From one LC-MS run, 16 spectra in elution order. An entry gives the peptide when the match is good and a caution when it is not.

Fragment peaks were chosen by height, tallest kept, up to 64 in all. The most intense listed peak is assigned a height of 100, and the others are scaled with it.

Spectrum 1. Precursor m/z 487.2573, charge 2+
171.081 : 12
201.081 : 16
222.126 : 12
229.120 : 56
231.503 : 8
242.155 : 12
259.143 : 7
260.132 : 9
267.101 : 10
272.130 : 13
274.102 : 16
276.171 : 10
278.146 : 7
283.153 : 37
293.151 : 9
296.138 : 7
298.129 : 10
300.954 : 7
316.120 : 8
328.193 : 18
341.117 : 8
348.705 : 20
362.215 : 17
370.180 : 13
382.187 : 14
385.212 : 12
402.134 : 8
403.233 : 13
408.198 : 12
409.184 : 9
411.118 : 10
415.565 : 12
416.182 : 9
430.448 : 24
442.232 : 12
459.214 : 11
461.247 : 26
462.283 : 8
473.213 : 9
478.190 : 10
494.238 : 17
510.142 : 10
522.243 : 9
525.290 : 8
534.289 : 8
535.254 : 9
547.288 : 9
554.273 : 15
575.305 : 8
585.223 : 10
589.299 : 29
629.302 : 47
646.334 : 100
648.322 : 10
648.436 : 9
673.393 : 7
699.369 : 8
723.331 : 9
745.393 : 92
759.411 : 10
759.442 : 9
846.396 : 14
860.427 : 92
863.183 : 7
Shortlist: {"IDVGQGQTR": 0.99}
Modified residues: none; Calculated monoisotopic mass: 972.4989 Da; Error: +1.2 ppm; Matched intensity: 46%; Species: Rattus norvegicus
Fragment matches:
ion	m/z
y2	276.171
y4	461.247
y5	589.299
y6	646.334
y7	745.393
y8	860.427
b2	229.120
b3	328.193
b4	385.212
y2-NH3	259.143
y4-H2O++	222.126
y6-NH3	629.302

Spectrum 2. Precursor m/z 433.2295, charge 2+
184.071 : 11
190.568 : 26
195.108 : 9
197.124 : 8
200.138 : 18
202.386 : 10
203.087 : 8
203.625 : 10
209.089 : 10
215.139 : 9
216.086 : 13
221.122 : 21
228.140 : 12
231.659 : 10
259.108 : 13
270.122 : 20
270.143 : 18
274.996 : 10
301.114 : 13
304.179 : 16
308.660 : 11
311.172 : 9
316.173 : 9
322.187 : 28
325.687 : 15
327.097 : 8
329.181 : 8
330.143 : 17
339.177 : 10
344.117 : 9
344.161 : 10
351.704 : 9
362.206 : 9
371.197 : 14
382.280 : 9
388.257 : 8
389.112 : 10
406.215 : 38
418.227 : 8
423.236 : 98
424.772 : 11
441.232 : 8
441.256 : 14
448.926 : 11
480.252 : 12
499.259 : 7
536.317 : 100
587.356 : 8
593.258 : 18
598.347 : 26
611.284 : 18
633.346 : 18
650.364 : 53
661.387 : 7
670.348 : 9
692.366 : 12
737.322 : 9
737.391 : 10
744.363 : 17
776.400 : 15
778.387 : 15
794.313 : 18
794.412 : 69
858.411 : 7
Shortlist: {"AGSNITFR": 0.99}
Modified residues: none; Calculated monoisotopic mass: 864.4454 Da; Error: -1.1 ppm; Matched intensity: 47%
Fragment matches:
ion	m/z
y2	322.187
y3	423.236
y4	536.317
y5	650.364
y5++	325.687
y6	737.391
y7	794.412
b4	330.143
y2-H2O	304.179
y3-NH3	406.215
y5-NH3	633.346
y7-H2O	776.400
int IT	215.139
int NIT-H2O	311.172
int NIT	329.181
int ITF	362.206

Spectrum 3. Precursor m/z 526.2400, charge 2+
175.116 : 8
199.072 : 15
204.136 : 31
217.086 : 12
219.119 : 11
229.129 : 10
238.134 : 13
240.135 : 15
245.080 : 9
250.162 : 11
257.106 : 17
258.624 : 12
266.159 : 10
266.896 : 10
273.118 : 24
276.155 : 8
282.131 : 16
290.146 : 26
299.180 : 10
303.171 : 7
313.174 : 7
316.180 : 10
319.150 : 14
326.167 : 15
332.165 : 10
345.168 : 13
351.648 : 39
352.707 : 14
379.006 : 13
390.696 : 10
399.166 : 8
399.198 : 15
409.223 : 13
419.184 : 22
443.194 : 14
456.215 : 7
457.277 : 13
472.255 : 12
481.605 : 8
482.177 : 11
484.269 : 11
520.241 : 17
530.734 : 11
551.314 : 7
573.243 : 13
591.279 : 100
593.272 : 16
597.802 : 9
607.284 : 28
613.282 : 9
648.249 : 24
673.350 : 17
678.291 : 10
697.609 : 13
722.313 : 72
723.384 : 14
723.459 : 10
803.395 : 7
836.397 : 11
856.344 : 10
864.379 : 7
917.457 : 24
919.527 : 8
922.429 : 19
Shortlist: {"ESIMATEDR": 0.99}
Modified residues: none; Calculated monoisotopic mass: 1050.4652 Da; Error: +0.3 ppm; Matched intensity: 32%; Species: Rattus norvegicus
Fragment matches:
ion	m/z
y1	175.116
y2	290.146
y3	419.184
y4	520.241
y5	591.279
y6	722.313
y8	922.429
y2-NH3	273.118
b2-H2O	199.072
b4-H2O	443.194
int SIM	332.165

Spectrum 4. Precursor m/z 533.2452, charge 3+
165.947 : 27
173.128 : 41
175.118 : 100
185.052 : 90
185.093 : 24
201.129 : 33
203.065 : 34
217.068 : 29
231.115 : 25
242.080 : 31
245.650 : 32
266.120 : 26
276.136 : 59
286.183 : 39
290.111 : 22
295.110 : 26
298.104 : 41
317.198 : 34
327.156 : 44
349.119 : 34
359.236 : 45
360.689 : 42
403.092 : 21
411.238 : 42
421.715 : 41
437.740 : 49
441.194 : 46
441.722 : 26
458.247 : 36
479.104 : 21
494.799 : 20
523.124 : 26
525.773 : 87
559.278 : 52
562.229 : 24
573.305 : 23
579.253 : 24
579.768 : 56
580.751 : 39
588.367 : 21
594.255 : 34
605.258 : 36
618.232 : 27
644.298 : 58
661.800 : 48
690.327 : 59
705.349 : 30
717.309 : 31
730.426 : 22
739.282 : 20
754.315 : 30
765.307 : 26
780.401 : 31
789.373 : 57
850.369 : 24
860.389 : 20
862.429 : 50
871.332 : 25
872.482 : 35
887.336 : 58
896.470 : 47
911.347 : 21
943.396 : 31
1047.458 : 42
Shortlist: {"FQFQEEGKEGENR": 0.35}
Fragment matches:
ion	m/z
y1	175.118
y7	789.373
y9	1047.458
y11++	661.800
b2	276.136
y10-H2O++	579.253
y12-NH3++	717.309

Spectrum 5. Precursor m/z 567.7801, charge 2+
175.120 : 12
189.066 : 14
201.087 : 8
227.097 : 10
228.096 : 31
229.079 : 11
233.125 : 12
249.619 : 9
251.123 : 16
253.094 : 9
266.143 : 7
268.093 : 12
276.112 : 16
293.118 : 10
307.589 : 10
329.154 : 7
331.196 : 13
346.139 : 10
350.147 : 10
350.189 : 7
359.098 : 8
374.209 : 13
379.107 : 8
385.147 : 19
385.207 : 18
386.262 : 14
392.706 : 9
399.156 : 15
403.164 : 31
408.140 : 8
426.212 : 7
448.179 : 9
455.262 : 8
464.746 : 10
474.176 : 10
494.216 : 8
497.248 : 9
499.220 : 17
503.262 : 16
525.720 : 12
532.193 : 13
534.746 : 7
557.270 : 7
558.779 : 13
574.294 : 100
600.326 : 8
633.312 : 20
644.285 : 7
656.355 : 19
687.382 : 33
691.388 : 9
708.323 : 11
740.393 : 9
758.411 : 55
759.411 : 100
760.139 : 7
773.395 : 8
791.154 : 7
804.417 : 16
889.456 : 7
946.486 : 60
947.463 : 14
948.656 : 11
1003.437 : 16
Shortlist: {"TSGMALAEQAR": 0.99}
Modified residues: none; Calculated monoisotopic mass: 1133.5499 Da; Error: -3.8 ppm; Matched intensity: 38%
Fragment matches:
ion	m/z
y1	175.120
y3	374.209
y4	503.262
y5	574.294
y6	687.382
y7	758.411
y8	889.456
y9	946.486
b5	448.179
y5-NH3	557.270
y7-H2O	740.393
y9-H2O++	464.746
b3-H2O	228.096
precursor-H2O++	558.779
int ALAE	385.207

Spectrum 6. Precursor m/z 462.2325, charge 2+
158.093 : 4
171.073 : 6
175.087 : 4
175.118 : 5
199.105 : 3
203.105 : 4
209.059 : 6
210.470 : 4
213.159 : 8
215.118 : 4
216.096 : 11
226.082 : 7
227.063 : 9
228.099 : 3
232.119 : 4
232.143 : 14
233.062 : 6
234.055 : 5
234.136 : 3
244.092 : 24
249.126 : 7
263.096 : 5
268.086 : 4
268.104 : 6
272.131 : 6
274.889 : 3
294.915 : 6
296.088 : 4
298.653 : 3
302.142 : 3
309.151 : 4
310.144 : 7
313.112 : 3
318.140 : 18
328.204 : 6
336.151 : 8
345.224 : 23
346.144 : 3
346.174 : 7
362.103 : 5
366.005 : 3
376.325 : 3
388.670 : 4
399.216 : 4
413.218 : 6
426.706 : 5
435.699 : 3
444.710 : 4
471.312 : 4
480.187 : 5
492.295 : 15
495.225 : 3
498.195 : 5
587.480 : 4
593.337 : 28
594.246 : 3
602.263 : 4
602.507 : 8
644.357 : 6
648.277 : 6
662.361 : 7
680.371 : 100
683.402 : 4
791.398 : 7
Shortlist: {"DQSTFIGR": 0.50, "DQSTFLGR": 0.50}
Leucine and isoleucine cannot be told apart here.
Fragment matches for the first candidate:
ion	m/z
y1	175.118
y2	232.143
y3	345.224
y4	492.295
y5	593.337
y6	680.371
b2	244.092
y1-NH3	158.093
y6-H2O	662.361
y7-NH3	791.398
b2-H2O	226.082
b2-NH3	227.063
b3-H2O	313.112
a2	216.096

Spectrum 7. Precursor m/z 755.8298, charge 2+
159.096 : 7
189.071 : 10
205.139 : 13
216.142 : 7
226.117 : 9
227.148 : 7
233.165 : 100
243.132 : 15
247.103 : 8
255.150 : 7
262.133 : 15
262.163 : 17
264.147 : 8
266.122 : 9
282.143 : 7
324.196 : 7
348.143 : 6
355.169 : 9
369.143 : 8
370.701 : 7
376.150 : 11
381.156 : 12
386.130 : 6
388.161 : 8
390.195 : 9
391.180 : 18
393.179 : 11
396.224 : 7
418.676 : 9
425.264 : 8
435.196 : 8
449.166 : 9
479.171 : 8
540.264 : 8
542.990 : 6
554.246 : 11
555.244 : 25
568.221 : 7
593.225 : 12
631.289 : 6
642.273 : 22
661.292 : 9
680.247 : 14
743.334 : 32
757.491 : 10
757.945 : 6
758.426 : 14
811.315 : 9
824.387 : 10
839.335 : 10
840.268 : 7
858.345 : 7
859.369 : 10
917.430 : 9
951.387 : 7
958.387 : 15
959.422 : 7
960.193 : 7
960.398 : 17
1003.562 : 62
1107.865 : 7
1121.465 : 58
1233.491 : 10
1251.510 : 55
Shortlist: {"FLEYTDTSYEDK": 0.70}
Fragment matches:
ion	m/z
y3	391.180
y4	554.246
y8	958.387
y9	1121.465
y7-H2O	839.335
y10-NH3	1233.491
a2	233.165

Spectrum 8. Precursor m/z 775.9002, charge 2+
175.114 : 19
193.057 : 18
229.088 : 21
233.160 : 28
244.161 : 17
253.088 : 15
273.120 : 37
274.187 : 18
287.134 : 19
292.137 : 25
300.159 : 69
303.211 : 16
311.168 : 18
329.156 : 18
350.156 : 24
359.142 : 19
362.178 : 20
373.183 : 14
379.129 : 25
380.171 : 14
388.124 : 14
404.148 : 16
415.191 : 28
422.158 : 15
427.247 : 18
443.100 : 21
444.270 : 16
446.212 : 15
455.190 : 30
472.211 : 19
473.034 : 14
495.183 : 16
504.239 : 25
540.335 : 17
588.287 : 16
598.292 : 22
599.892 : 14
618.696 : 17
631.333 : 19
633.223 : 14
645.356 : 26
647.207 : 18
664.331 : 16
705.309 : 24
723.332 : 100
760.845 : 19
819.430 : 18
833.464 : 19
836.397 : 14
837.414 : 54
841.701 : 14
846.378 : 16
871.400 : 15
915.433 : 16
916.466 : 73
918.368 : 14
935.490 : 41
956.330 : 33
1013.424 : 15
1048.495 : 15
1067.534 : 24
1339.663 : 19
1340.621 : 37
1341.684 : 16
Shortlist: {"VITNGMVIPNYSSR": 0.50}
Fragment matches:
ion	m/z
y6	723.332
y8	935.490
b6-H2O	598.292

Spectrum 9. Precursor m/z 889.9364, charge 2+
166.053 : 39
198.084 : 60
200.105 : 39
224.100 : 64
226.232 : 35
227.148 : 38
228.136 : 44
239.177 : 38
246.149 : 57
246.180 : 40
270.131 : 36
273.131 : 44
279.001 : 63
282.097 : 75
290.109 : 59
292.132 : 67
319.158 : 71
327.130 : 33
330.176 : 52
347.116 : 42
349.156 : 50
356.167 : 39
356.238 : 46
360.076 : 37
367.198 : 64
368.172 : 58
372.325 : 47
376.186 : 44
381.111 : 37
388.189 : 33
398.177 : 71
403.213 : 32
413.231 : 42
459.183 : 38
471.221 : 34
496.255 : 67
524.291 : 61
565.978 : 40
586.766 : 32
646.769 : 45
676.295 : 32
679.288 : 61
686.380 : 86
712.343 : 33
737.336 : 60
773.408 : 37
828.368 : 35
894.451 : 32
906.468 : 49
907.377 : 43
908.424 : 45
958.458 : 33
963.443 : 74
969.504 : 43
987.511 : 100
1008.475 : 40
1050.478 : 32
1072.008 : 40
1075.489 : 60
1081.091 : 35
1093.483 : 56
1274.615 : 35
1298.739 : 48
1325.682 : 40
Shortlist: {"[Carbamyl]-TYFSHIDVSPGSAQVK": 0.40}
Fragment matches:
ion	m/z
y2	246.180
y7	686.380
y8	773.408
y10	987.511
b5	679.288
b7	907.377
b9	1093.483
y10-H2O	969.504
b2-H2O	290.109
b9-H2O	1075.489
b10-H2O++	586.766

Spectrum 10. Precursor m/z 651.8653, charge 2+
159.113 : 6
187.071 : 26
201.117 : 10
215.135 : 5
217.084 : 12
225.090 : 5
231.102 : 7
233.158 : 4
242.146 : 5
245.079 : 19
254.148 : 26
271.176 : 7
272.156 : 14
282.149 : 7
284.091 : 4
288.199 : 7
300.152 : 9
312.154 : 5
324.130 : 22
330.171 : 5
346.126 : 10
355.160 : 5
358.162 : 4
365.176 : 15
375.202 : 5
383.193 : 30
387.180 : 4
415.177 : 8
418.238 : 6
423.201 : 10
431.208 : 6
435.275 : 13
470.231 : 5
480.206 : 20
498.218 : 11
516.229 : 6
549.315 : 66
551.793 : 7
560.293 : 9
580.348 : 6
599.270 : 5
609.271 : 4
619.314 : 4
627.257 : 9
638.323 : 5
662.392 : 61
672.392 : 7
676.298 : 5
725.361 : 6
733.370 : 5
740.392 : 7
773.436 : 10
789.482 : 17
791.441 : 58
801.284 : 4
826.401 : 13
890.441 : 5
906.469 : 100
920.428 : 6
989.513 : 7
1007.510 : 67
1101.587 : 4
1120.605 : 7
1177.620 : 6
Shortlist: {"DELGVPLYAVVK": 0.35}
Fragment matches:
ion	m/z
y7	789.482
b2	245.079
b3	358.162
b4	415.177
a2	217.084
a3	330.171

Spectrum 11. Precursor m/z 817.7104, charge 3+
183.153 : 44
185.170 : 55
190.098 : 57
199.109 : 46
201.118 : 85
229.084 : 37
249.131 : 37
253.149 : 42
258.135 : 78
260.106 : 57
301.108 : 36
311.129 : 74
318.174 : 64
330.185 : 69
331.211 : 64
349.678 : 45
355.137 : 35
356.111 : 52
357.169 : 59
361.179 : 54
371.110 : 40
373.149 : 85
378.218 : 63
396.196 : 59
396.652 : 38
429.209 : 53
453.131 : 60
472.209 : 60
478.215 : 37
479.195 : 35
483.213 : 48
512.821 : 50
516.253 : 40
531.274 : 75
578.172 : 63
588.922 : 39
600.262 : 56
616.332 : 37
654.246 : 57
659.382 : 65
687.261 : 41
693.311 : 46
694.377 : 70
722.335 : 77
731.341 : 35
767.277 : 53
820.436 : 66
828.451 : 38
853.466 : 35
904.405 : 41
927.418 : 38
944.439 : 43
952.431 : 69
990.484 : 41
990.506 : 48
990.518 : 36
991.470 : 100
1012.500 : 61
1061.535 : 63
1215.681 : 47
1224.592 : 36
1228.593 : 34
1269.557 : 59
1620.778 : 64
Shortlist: {"[Carbamyl]-AGSNVMQTFTFYASEDKLENR": 0.40}
Fragment matches:
ion	m/z
y5	659.382
y8	990.484
y9	1061.535
y9++	531.274
y10	1224.592
b4	373.149
b5	472.209
b4-H2O	355.137
b17-NH3++	952.431

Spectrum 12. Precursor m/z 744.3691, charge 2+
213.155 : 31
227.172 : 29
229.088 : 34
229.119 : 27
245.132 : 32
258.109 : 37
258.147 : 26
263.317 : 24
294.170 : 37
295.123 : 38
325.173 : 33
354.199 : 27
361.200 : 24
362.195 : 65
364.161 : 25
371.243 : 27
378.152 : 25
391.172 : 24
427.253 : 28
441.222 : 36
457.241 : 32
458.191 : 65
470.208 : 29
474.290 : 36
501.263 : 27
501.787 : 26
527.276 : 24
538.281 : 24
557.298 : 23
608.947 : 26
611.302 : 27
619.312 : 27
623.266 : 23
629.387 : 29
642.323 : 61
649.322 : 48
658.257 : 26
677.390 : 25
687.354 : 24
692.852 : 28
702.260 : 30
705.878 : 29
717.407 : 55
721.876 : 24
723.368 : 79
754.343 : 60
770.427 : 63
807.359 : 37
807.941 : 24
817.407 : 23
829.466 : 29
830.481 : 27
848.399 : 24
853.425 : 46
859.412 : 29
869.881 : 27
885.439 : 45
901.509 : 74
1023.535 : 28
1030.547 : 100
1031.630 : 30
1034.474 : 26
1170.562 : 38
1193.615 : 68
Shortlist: {"KNVDFLIAEYFE": 0.99}
Modified residues: none; Calculated monoisotopic mass: 1486.7344 Da; Error: -7.2 ppm; Matched intensity: 21%
Fragment matches:
ion	m/z
y2	295.123
y3	458.191
b4	457.241
b6	717.407
b7	830.481
b8	901.509
b9	1030.547
b10	1193.615
int LIAE	427.253

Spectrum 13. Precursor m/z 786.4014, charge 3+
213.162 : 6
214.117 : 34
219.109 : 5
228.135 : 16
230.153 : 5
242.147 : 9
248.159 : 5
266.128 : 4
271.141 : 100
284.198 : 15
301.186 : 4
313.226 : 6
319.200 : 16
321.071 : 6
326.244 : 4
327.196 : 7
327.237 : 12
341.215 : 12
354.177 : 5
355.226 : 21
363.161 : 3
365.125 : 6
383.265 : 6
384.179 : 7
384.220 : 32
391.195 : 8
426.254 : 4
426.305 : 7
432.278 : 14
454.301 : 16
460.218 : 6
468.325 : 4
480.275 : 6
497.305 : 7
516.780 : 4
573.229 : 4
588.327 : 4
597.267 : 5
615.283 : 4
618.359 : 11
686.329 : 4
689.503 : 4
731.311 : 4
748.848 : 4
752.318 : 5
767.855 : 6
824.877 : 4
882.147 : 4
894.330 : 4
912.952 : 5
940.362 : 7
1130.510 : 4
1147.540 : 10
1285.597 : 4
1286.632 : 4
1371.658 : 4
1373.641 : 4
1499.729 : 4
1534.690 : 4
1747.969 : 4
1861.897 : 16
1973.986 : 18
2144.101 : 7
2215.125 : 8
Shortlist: {"[Carbamyl]-VAGLLVLNYSHDYNHWLATK": 0.90}
Modified residues: carbamylation on the N-terminus; Calculated monoisotopic mass: 2356.1964 Da; Error: -6.0 ppm; Matched intensity: 59%; Species: Rattus norvegicus
Fragment matches:
ion	m/z
y2	248.159
y3	319.200
y4	432.278
y5	618.359
y9	1147.540
y11	1371.658
y11++	686.329
y12	1534.690
y12++	767.855
y13++	824.877
y16	1973.986
y18	2144.101
y19	2215.125
b2	214.117
b3	271.141
b4	384.220
b5	497.305
y2-H2O	230.153
y3-H2O	301.186
y9-NH3	1130.510
int LN	228.135
int GLL	284.198
int LLV	326.244
int GLLV	383.265
int LNY	391.195

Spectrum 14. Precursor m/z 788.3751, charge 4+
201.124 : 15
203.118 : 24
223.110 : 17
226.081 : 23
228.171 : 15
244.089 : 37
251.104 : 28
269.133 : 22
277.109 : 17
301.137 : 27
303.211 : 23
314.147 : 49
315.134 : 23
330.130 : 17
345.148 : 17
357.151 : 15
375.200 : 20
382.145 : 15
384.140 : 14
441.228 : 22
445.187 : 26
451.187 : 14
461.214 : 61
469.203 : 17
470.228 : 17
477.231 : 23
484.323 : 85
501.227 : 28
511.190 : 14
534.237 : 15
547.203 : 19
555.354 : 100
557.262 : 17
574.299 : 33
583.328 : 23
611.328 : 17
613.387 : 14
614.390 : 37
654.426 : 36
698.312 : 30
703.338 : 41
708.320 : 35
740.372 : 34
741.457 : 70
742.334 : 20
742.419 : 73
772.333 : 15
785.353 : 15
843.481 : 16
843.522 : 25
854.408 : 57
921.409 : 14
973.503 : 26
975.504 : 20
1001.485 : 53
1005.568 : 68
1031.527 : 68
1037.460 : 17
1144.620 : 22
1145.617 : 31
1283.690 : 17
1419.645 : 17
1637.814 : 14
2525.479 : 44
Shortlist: {"NQAFIEMSTEEAANTMVNYYTSVAPVLR as its M+1 isotope": 0.75, "NQAFIEMSTEEAAN[Deamidated]TMVNYYTSVAPVLR": 0.10, "NQAFIEMSTEEAANTMVN[Deamidated]YYTSVAPVLR": 0.05}
Deamidation and a 13C precursor both add about 1 Da.
Species: Rattus norvegicus
Fragment matches for the first candidate:
ion	m/z
y4	484.323
y5	555.354
y6	654.426
y7	741.457
y9	1005.568
b3	314.147
b4	461.214
b5	574.299
b6	703.338
b8	921.409
b2-NH3	226.081
b5-NH3	557.262
int EEA	330.130

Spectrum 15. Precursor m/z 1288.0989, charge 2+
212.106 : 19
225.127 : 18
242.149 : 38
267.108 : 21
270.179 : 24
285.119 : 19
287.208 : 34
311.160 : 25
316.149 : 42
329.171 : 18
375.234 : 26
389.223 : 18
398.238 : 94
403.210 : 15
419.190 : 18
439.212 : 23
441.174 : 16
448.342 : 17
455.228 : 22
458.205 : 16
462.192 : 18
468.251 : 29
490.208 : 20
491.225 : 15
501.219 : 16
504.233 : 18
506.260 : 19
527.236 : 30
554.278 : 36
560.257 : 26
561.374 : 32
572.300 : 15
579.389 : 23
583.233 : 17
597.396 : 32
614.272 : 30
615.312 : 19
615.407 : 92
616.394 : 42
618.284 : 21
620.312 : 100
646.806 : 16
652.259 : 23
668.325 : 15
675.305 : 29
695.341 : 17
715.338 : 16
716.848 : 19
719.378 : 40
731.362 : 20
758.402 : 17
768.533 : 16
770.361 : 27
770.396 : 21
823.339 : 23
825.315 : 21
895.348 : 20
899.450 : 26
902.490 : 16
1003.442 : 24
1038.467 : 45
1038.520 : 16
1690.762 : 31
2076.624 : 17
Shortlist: {"[Carbamyl]-ILQSSSEVGYDAMLGDFVNMVEK": 0.40}
Fragment matches:
ion	m/z
y4	506.260
y5	620.312
y6	719.378
b2	270.179
b3	398.238
b5	572.300
y12-H2O++	668.325
b7-H2O	770.361
int SEV	316.149
int GDFV	419.190

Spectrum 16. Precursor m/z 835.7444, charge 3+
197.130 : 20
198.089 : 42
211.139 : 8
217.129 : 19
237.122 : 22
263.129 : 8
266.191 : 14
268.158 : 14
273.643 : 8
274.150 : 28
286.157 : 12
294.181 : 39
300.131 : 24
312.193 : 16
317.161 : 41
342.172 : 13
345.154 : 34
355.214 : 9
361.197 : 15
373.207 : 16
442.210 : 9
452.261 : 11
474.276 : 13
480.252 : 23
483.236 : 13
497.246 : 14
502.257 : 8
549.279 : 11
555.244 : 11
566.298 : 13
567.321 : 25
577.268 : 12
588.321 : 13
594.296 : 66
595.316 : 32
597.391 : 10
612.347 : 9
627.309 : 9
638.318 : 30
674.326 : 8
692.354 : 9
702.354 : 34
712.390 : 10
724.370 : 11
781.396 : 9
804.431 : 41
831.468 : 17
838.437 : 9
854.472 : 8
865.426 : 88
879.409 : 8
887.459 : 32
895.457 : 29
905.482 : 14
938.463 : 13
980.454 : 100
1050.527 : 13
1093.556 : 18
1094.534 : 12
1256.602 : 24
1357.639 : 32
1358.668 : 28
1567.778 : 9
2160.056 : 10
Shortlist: {"[Carbamyl]-GPFPPVWNPITYLDYNNLWR": 0.90}
Modified residues: carbamylation on the N-terminus; Calculated monoisotopic mass: 2504.2277 Da; Error: -6.5 ppm; Matched intensity: 45%; Species: Rattus norvegicus
Fragment matches:
ion	m/z
y2	361.197
y3	474.276
y4	588.321
y5	702.354
y6	865.426
y7	980.454
y8	1093.556
y9	1256.602
y10	1357.639
y12	1567.778
b2	198.089
b3	345.154
b4	442.210
b6	638.318
b8	938.463
y4-NH3++	286.157
a3	317.161
int PPV	294.181
int PVWN	497.246
int YLDY	555.244

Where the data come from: Sample: Rattus norvegicus. Sample details: strain: Sprague-Dawley; material: liver tissue. Proteins were cut into peptides with trypsin. MS instrument: impact II.